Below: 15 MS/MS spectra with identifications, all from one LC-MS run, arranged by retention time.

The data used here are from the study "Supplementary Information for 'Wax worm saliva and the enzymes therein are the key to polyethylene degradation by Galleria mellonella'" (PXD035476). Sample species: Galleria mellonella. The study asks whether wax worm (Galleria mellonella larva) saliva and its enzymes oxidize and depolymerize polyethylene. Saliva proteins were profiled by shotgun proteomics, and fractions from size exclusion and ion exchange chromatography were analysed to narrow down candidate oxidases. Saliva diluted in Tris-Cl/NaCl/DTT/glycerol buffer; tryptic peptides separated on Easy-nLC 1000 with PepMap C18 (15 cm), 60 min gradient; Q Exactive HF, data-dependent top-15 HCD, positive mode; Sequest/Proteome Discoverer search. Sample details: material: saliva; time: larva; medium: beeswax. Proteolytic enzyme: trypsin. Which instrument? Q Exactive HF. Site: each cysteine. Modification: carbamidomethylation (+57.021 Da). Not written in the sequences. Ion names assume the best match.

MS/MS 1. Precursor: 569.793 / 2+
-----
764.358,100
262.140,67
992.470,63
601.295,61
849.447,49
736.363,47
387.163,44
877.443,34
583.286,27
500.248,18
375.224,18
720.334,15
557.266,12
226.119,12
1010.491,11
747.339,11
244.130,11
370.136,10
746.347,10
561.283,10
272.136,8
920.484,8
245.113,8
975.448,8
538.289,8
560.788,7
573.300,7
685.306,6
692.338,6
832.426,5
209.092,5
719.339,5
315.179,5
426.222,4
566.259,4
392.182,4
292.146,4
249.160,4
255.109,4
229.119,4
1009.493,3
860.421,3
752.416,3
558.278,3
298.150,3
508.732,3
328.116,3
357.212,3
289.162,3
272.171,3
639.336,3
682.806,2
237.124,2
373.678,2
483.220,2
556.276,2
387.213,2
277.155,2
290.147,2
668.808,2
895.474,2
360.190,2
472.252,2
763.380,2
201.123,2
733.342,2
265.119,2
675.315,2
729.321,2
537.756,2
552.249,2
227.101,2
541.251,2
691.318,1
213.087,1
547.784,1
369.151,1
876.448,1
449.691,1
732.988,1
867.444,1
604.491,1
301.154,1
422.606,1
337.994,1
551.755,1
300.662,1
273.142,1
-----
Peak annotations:
y2 +DK	262.140
y3 +L	375.224
y4 +Y	538.289
y5 +T	639.336
y6 +L	752.416
y7 +D	867.444
b2 +RD	272.136
b3 +D	387.163
b4 +L	500.248
b5 +T	601.295
b5++	301.154
b6 +Y	764.358
b7 +L	877.443
b8 +D	992.470
y2-H2O	244.130
y2-NH3	245.113
y3-H2O	357.212
b2-NH3	255.109
b3-H2O	369.151
b3-NH3	370.136
b4-NH3	483.220
b5-H2O	583.286
b5-H2O++	292.146
b6-H2O	746.347
b6-NH3	747.339
b6-H2O++	373.678
b7-NH3	860.421
b8-NH3	975.448
a4	472.252
a5	573.300
a6	736.363
a7	849.447
precursor-H2O++	560.788
precursor-NH3++	561.283
int. DL-CO	201.123
int. DL	229.119
int. TY-CO	237.124
int. YL-CO	249.160
int. TY	265.119
int. YL	277.155
int. YLD	392.182
Putative peptide: RDDLTYLDK
Chance of being right: 99%
Also possible: none close

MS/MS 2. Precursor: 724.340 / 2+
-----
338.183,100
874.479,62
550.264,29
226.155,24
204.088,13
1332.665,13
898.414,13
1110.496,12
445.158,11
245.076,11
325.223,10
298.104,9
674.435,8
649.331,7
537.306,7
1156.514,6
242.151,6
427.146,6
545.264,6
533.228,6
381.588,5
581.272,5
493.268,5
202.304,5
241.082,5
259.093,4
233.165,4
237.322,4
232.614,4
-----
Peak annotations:
y2 +YR	338.183
y4 +PD	550.264
y5 +V	649.331
y7 +PK	874.479
b4	445.158
b8	898.414
b10 +PD	1110.496
b3-H2O	298.104
b4-H2O	427.146
int. PK	226.155
int. EE-H2O	241.082
int. DE	245.076
int. EE	259.093
int. PKV	325.223
int. PKVPD	537.306
Putative peptide: EADEEPKVPDYR
Chance of being right: 90%
Also possible: none close

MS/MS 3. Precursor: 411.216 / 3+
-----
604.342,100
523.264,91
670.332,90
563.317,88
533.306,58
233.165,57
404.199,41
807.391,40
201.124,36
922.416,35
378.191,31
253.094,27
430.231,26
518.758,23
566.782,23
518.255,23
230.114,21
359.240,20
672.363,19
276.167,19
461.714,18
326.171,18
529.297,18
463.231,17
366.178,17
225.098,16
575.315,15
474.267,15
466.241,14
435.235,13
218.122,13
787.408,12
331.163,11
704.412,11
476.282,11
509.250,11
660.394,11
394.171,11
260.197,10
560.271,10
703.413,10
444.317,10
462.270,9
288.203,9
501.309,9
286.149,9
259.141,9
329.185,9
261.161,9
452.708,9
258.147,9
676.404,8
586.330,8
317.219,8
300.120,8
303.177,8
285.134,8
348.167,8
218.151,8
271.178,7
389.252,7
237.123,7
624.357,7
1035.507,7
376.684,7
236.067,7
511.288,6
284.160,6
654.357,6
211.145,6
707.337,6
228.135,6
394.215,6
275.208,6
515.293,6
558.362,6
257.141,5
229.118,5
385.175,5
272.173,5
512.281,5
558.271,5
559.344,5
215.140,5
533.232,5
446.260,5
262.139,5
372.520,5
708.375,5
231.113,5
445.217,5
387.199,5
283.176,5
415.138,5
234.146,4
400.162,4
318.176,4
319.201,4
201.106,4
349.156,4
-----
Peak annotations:
y2 +QR	303.177
y3 +Y	466.241
y4 +G	523.264
y5 +F	670.332
y6 +H	807.391
y6++	404.199
y7 +D	922.416
y7++	461.714
y8 +L	1035.507
y8++	518.255
y9++ +P	566.782
y9+++	378.191
y2-NH3	286.149
y7-H2O++	452.708
y8-H2O++	509.250
y9-NH3++	558.271
int. PLD	326.171
int. LDH	366.178
int. DHF	400.162
int. PLDH	463.231
y8++ M+1	518.758
Putative peptide: VPLDHFGYQR
Chance of being right: 90%
Also possible: none close

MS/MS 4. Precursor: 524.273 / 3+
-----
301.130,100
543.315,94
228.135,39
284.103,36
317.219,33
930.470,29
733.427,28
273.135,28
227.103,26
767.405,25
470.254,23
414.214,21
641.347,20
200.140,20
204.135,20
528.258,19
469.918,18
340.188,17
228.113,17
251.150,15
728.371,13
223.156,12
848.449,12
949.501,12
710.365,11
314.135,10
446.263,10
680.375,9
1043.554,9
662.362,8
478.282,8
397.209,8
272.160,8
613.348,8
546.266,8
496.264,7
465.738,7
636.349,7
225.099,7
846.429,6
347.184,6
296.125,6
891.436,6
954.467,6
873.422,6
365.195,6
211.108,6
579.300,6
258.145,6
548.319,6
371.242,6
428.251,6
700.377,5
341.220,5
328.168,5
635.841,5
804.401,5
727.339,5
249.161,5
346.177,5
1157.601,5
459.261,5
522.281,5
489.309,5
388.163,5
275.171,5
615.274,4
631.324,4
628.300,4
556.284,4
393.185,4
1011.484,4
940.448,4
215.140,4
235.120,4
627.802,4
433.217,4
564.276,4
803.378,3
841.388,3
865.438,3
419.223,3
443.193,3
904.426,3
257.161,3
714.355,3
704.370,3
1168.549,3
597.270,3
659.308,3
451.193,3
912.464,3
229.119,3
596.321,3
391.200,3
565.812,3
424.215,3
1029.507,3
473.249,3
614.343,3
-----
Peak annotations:
y2 +GK	204.135
y3 +L	317.219
y4 +E	446.263
y5 +P	543.315
y5++	272.160
y6 +H	680.375
y7 +S	767.405
y8 +Y	930.470
y8++	465.738
y9 +I	1043.554
y9++	522.281
y10 +N	1157.601
y10++	579.300
y11++ +L	635.841
y12++ +H	704.370
y12+++	469.918
b2 +YH	301.130
b3 +L	414.214
b4 +N	528.258
b5 +I	641.347
b6 +Y	804.401
b7 +S	891.436
b10++ +HPE	627.802
y4-H2O	428.251
y6-H2O	662.362
y8-H2O	912.464
b7-H2O	873.422
a2	273.135
a5	613.348
int. LN-CO	200.140
int. HL-CO	223.156
int. SH	225.099
int. PE	227.103
int. LN	228.135
int. HP	235.120
int. HL	251.150
int. PEL	340.188
int. LNI	341.220
int. HLN	365.195
int. YSH	388.163
int. NIY	391.200
int. PELG	397.209
int. SHPE	451.193
y12+++ M+1	470.254
b10++ M+1	628.300
Putative peptide: YHLNIYSHPELGK
Chance of being right: 99%
Also possible: none close

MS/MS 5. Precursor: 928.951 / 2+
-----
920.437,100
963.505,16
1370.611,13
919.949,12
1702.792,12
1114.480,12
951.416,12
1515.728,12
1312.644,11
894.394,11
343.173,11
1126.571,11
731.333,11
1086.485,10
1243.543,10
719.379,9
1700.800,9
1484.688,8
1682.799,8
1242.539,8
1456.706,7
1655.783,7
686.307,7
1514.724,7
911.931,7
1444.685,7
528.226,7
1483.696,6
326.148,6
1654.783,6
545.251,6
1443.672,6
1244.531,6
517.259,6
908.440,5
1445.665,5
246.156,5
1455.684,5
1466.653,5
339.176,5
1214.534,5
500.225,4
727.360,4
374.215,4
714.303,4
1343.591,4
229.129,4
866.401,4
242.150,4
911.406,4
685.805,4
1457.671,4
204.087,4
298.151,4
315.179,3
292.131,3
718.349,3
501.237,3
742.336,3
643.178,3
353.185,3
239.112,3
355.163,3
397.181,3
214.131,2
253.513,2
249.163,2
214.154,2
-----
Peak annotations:
y2 +AR	246.156
y3 +Q	374.215
y8	963.505
y9 +Y	1126.571
y10 +W	1312.644
y11 +M	1443.672
y12 +A	1514.724
y14 +GE	1700.800
b2 +RG	214.131
b3 +E	343.173
b5 +AM	545.251
b6 +W	731.333
b7 +Y	894.394
b8 +G	951.416
b9 +Y	1114.480
b10 +Q	1242.539
b11 +Q	1370.611
b11++	685.805
b12 +L	1483.696
b12++	742.336
b14 +QA	1682.799
y2-NH3	229.129
b3-NH3	326.148
b4-NH3	397.181
b5-NH3	528.226
b6-NH3	714.303
b12-NH3	1466.653
a3	315.179
a5	517.259
a7	866.401
a9	1086.485
a12	1455.684
a14	1654.783
precursor-H2O++	919.949
precursor-NH3++	920.437
int. QL-CO	214.154
int. QL	242.150
int. YQ	292.131
b10 M+1	1243.543
y11 M+1	1444.685
b12 M+1	1484.688
y12 M+1	1515.728
a14 M+1	1655.783
Putative peptide: RGEAMWYGYQQLQAR
Chance of being right: 99%
Also possible: none close

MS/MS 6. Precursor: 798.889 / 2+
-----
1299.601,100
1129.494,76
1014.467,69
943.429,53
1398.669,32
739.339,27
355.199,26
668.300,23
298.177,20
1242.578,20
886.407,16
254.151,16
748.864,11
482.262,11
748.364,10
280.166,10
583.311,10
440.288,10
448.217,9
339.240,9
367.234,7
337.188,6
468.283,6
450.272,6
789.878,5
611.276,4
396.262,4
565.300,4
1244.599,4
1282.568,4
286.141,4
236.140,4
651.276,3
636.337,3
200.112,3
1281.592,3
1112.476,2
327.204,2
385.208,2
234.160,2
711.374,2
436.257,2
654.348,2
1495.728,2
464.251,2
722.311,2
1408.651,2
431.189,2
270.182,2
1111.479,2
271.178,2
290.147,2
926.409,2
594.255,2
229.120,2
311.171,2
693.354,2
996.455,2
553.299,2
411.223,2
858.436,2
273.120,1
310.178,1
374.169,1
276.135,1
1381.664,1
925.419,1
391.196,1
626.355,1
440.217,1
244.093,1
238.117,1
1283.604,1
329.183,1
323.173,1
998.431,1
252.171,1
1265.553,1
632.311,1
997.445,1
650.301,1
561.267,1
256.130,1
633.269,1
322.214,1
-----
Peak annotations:
y2 +DR	290.147
y3 +T	391.196
y4 +G	448.217
y5 +Y	611.276
y6 +G	668.300
y7 +A	739.339
y8 +F	886.407
y9 +G	943.429
y10 +A	1014.467
y11 +D	1129.494
y12 +L	1242.578
y13 +G	1299.601
y13++	650.301
y14 +V	1398.669
y15 +P	1495.728
y15++	748.364
b3 +TPV	298.177
b4 +G	355.199
b5 +L	468.283
b6 +D	583.311
b7 +A	654.348
b8 +G	711.374
b9 +F	858.436
y2-NH3	273.120
y3-NH3	374.169
y4-NH3	431.189
y5-NH3	594.255
y6-NH3	651.276
y7-NH3	722.311
y9-H2O	925.419
y9-NH3	926.409
y10-H2O	996.455
y10-NH3	997.445
y11-H2O	1111.479
y11-NH3	1112.476
y13-H2O	1281.592
y13-NH3	1282.568
b3-H2O	280.166
b4-H2O	337.188
b5-H2O	450.272
b6-H2O	565.300
b7-H2O	636.337
b8-H2O	693.354
a3	270.182
a4	327.204
a5	440.288
a7	626.355
precursor-H2O++	789.878
int. LD	229.120
int. DAG	244.093
int. PVG	254.151
int. AGF	276.135
int. GLD	286.141
int. PVGL	367.234
int. VGLD	385.208
int. PVGLD	482.262
int. PVGLDA	553.299
y15++ M+1	748.864
Putative peptide: TPVGLDAGFAGYGTDR
Chance of being right: 99%
Also possible: none close

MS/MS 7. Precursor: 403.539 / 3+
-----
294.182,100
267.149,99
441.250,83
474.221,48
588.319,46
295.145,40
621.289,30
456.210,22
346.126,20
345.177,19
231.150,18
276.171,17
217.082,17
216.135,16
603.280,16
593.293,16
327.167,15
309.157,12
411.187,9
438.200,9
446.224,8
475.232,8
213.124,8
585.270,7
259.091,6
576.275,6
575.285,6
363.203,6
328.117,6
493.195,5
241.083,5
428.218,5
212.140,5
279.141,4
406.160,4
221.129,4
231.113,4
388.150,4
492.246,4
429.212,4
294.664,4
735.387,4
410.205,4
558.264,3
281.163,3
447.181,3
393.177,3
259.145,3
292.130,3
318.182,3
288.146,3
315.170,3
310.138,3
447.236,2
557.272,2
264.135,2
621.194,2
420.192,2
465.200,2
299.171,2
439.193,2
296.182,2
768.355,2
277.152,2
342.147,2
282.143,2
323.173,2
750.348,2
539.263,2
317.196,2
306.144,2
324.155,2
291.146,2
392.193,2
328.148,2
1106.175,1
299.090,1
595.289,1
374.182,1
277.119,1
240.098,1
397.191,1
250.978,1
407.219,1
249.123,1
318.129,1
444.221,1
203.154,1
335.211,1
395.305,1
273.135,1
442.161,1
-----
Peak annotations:
y2 +FK	294.182
y3 +F	441.250
y3++	221.129
y4 +F	588.319
y4++	294.664
y5 +F	735.387
b2 +KS	216.135
b3 +E	345.177
b4 +E	474.221
b5 +F	621.289
b6 +F	768.355
y2-H2O	276.171
y2-NH3	277.152
b3-H2O	327.167
b3-NH3	328.148
b4-H2O	456.210
b5-H2O	603.280
b6-H2O	750.348
a4	446.224
a5	593.293
int. SE	217.082
int. EE-H2O	241.083
int. EF-CO	249.123
int. EE	259.091
int. FF-CO	267.149
int. EF	277.119
int. FF	295.145
int. SEE-H2O	328.117
int. SEE	346.126
int. EEF-H2O	388.150
int. EEF	406.160
int. SEEF	493.195
Putative peptide: KSEEFFFFK
Chance of being right: 98%
Also possible: none close

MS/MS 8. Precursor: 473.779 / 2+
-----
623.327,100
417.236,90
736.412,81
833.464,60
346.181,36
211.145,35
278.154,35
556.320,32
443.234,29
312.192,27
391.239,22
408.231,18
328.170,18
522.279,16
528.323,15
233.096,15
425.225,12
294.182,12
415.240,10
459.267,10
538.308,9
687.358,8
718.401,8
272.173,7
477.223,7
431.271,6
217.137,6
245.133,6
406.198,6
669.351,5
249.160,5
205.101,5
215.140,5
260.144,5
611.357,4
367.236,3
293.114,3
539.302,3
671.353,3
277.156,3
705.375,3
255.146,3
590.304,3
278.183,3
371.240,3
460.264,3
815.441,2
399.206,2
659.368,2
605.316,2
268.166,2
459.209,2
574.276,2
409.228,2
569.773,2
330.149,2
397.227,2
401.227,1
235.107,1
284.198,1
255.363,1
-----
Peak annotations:
y2 +MK	278.154
y3 +L	391.239
y4 +M	522.279
y5 +T	623.327
y6 +L	736.412
y7 +P	833.464
y7++	417.236
b2 +IP	211.145
b5 +LTM	556.320
y2-H2O	260.144
y5-H2O	605.316
y6-H2O	718.401
y7-H2O++	408.231
b5-H2O	538.308
a5	528.323
int. TM-CO	205.101
int. LT	215.140
int. ML-CO	217.137
int. TM	233.096
int. ML	245.133
int. PLT-H2O	294.182
int. PLT	312.192
int. LTM-H2O	328.170
int. LTM	346.181
int. PLTM	443.234
int. LTML	459.267
int. TMLM	477.223
int. PLTMLM	687.358
Putative peptide: IPLTMLMK
Chance of being right: 99%
Also possible: none close

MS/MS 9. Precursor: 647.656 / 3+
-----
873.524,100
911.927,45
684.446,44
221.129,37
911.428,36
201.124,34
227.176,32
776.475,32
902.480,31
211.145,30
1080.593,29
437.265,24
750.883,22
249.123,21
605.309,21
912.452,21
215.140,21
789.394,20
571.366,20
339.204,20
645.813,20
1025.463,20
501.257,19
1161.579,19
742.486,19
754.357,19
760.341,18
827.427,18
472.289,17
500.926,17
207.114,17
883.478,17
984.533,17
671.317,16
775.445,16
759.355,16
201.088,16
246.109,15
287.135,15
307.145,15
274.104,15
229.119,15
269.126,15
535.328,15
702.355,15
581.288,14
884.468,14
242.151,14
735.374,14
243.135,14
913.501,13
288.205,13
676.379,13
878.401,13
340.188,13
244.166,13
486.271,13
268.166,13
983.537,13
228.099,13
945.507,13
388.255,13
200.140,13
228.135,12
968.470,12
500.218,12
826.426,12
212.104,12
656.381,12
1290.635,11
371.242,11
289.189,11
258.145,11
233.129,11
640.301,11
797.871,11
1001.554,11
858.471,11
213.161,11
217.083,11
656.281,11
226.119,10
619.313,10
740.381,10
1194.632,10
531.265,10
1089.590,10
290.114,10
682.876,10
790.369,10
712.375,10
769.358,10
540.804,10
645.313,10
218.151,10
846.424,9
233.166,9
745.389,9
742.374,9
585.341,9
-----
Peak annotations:
y2 +AK	218.151
y3 +A	289.189
y4 +V	388.255
y5 +F	535.328
y5++	268.166
y8 +GLA	776.475
y9 +P	873.524
y9++	437.265
y11 +SE	1089.590
b3 +GQT	287.135
y2-H2O	200.140
y2-NH3	201.124
y13-NH3	1290.635
b3-H2O	269.126
int. GLA	242.151
int. PGLA	339.204
int. PGLAF	486.271
int. PGLAFV	585.341
Putative peptide: GQTFAEAM(+15.99)SEPGLAFVAAK
Chance of being right: 90%
Also possible: none close

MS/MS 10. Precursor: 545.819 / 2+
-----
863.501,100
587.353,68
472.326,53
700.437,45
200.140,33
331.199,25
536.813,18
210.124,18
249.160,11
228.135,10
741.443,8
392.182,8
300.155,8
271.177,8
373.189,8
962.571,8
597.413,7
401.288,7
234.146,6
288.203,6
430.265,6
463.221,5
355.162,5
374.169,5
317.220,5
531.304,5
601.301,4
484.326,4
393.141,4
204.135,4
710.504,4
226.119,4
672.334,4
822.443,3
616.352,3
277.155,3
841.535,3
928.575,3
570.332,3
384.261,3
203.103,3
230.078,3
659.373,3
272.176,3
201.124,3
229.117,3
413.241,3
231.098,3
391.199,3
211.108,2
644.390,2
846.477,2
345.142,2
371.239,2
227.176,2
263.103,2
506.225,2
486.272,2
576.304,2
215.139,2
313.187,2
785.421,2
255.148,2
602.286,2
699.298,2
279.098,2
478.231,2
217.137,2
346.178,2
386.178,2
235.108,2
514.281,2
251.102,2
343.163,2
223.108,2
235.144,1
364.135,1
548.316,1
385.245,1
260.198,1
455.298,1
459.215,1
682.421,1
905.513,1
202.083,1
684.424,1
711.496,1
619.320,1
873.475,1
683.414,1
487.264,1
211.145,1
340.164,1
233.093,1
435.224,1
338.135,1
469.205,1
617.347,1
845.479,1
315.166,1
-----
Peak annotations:
y2 +LR	288.203
y3 +L	401.288
y4 +A	472.326
y5 +D	587.353
y6 +L	700.437
y7 +Y	863.501
y8 +V	962.571
b2 +QV	228.135
b3 +Y	391.199
y2-NH3	271.177
y3-NH3	384.261
y4-NH3	455.298
y5-NH3	570.332
y6-H2O	682.421
y6-NH3	683.414
y7-NH3	846.477
b2-H2O	210.124
b2-NH3	211.108
b3-H2O	373.189
b3-NH3	374.169
b4-H2O	486.272
b5-H2O	601.301
b5-NH3	602.286
b6-H2O	672.334
b7-H2O	785.421
a2	200.140
precursor-H2O++	536.813
int. LD-CO	201.124
int. LL	227.176
int. LD	229.117
int. YL-CO	249.160
int. YL	277.155
int. LDA	300.155
int. YLD	392.182
int. LDAL	413.241
int. YLDA	463.221
Putative peptide: QVYLDALLR
Chance of being right: 99%
Also possible: none close

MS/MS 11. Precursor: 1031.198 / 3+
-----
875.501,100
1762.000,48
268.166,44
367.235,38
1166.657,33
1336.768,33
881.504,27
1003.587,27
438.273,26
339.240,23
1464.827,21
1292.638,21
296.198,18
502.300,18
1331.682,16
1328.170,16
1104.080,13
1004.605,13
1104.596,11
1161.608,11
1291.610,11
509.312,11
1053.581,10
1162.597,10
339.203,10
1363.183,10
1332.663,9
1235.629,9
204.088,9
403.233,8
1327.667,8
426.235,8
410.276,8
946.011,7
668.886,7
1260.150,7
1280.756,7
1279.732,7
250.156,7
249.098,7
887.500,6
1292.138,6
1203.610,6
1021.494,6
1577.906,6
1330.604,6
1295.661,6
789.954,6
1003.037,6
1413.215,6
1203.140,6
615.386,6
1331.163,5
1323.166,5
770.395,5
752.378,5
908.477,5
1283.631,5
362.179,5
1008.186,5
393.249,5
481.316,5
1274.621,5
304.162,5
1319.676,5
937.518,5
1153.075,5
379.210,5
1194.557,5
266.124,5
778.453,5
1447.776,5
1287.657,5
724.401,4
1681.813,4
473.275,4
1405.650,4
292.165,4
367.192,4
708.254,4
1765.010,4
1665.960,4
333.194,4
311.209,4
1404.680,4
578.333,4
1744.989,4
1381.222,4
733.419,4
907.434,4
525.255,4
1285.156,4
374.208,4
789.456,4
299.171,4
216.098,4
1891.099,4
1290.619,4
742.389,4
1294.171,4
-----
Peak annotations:
y2 +ER	304.162
y3 +V	403.233
y4 +V	502.300
y5 +I	615.386
y6 +Y	778.453
y7 +P	875.501
y8 +K	1003.587
y9 +Y	1166.657
y10 +L	1279.732
y11 +G	1336.768
y11++	668.886
y12 +Q	1464.827
y13 +L	1577.906
y13++	789.456
y15 +PS	1762.000
y15++	881.504
y16++ +E	946.011
y17++ +N	1003.037
y18++ +T	1053.581
y19++ +T	1104.080
y20++ +D	1161.608
y22++ +NM(+15.99)	1292.138
y23++ +A	1327.667
y24++ +A	1363.183
b3 +APV	268.166
b4 +V	367.235
b5 +A	438.273
b6 +A	509.312
b8 +NM(+15.99)	770.395
b13	1330.604
b24++	1295.661
y12-NH3	1447.776
y12-NH3++	724.401
y15-NH3	1744.989
y16-NH3++	937.518
y20-NH3++	1153.075
y22-CH4SO++	1260.150
y22-NH3++	1283.631
b3-H2O	250.156
b8-H2O	752.378
a4	339.240
a5	410.276
a6	481.316
a8	742.389
int. TN	216.098
int. YK	292.165
int. PVV	296.198
int. LQG	299.171
int. PYI	374.208
int. PSLQ	426.235
int. PYIV	473.275
y13++ M+1	789.954
y23++ M+1	1328.170
Putative peptide: APVVAANM(+15.99)DTTNEPSLQGLYKPYIVVER
Chance of being right: 99%
Also possible: none close

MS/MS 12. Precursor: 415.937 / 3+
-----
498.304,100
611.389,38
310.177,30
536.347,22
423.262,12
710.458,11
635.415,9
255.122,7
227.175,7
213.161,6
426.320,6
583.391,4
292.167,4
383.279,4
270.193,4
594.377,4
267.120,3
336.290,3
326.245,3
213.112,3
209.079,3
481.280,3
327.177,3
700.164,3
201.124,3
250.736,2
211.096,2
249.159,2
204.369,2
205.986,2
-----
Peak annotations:
y2 +YK	310.177
y3 +L	423.262
y4 +L	536.347
y5 +V	635.415
b2 +RL	270.193
b3 +L	383.279
b4 +D	498.304
b5 +I	611.389
b6 +V	710.458
y2-H2O	292.167
b4-NH3	481.280
a5	583.391
int. IV	213.161
int. LL	227.175
int. IVL	326.245
Putative peptide: RLLDIVLLYK
Chance of being right: 99%
Also possible: none close

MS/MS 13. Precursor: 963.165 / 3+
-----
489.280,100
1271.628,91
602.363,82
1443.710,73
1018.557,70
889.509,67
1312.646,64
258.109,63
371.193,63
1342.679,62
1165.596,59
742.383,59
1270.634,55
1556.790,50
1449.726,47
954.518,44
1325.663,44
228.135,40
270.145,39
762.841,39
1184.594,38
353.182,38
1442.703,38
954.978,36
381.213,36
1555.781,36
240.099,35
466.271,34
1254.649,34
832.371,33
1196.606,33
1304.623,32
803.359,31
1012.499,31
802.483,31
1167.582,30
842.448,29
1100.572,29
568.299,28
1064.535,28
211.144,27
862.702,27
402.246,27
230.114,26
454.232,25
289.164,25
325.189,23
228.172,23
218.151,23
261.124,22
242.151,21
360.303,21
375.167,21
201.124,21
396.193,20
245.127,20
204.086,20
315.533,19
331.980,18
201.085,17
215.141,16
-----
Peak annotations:
y2 +NR	289.164
y3 +L	402.246
y4 +S	489.280
y5 +L	602.363
y7 +SI	802.483
y8 +S	889.509
y9 +E	1018.557
y10 +M(+15.99)	1165.596
y13 +GNL	1449.726
b2 +KV	228.172
b11	1196.606
b12 +E	1325.663
b2-NH3	211.144
int. PLN	325.189
int. PLNE	454.232
Putative peptide: KVPLNEETGIDELGNLM(+15.99)ESSILSLNR
Chance of being right: 90%
Also possible: none close

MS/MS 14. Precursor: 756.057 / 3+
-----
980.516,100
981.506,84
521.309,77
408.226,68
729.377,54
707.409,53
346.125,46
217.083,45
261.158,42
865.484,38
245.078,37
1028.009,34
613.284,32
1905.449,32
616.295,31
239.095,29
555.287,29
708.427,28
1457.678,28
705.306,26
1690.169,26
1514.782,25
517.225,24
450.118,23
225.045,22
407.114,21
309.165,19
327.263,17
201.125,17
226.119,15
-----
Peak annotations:
y2 +NK	261.158
y3 +F	408.226
y4 +L	521.309
y6 +SV	707.409
y8 +SA	865.484
y9 +D	980.516
b6	616.295
b7 +L	729.377
int. VT	201.125
int. TD	217.083
int. DE	245.078
int. TDE	346.125
Putative peptide: VSSDNLLVTDEIDSASVLFNK
Chance of being right: 90%
Also possible: none close

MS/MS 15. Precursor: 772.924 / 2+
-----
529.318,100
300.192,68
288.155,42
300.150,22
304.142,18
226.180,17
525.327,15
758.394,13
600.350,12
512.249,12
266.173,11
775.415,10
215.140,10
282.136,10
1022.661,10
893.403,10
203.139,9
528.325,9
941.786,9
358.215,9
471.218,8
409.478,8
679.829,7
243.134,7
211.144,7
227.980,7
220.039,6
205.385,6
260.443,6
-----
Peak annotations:
y2 +AL	203.139
y3 +P	300.192
b2 +EI	243.134
b5 +PLF	600.350
a2	215.140
int. PLF	358.215
Putative peptide: EIPLFNGVFVEPAL
Chance of being right: 90%
Also possible: none close